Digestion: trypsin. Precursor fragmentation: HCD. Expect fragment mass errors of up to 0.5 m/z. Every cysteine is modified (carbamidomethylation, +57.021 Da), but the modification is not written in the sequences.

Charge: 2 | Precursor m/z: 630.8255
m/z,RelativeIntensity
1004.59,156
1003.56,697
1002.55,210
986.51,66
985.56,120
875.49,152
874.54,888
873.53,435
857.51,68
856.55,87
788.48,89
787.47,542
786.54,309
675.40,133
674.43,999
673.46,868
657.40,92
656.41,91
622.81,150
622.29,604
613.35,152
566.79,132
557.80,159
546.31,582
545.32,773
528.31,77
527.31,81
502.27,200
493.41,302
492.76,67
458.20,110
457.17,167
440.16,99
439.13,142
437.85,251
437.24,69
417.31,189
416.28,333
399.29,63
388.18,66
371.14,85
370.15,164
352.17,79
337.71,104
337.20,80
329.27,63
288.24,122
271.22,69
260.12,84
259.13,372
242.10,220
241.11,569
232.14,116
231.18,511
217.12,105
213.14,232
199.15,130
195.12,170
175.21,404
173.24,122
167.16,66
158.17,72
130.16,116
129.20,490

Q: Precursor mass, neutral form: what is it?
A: Evaluating 2 × (m/z − 1.00728) gives 1259.636 Da.

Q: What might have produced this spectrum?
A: EEESLKEQLR, 0.99

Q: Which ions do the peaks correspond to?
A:
| m/z | ion |
|---|---|
| 673.46 | y5 |
| 545.32 | y4 |
| 241.11 | b2-H2O |
| 231.18 | a2 |
| 873.53 | y7 |
| 175.21 | y1 |
| 259.13 | b2 |
| 416.28 | y3 |
| 786.54 | y6 |
| 1002.55 | y8 |
| 457.17 | b4-H2O |
| 370.15 | b3-H2O |
| 288.24 | y2 |
| 985.56 | y8-NH3 |
| 656.41 | y5-NH3 |
| 856.55 | y7-NH3 |
| 527.31 | y4-H2O |
| 337.20 | y5^2 |
| 158.17 | y1-NH3 |
| 437.24 | y7^2 |
| 271.22 | y2-NH3 |
| 492.76 | y8-H2O^2 |
| 986.51 | y8-NH3 iso1 |
| 388.18 | b3 |
| 399.29 | y3-NH3 |